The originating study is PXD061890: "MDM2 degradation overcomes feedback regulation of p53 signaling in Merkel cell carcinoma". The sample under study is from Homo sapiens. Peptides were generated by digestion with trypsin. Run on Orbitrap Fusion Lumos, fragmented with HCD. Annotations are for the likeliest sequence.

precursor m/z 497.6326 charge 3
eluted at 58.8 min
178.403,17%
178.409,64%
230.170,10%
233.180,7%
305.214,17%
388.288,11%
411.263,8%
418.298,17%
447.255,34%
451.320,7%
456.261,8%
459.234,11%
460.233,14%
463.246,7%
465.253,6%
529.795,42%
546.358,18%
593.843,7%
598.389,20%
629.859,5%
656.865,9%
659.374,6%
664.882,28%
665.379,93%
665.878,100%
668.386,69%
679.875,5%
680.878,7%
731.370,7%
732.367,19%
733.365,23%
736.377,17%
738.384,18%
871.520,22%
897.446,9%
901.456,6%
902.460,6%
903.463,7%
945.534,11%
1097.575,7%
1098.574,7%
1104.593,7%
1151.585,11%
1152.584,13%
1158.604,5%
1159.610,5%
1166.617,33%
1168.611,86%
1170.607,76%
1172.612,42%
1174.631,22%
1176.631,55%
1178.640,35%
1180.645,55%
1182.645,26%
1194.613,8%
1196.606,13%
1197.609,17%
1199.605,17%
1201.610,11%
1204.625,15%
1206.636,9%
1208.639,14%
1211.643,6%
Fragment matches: 451.320 (y1), 598.389 (y2), 945.534 (y5), 418.298 (b1), 546.358 (b2), 305.214 (intact tag)
Peptide call: [TMTpro]-LQPLDFK[TMTpro] and a sodium ion in place of a proton (+21.982 Da), position not fixed by the fragments (prob. 0.40)
Measured neutral mass: 1489.876 Da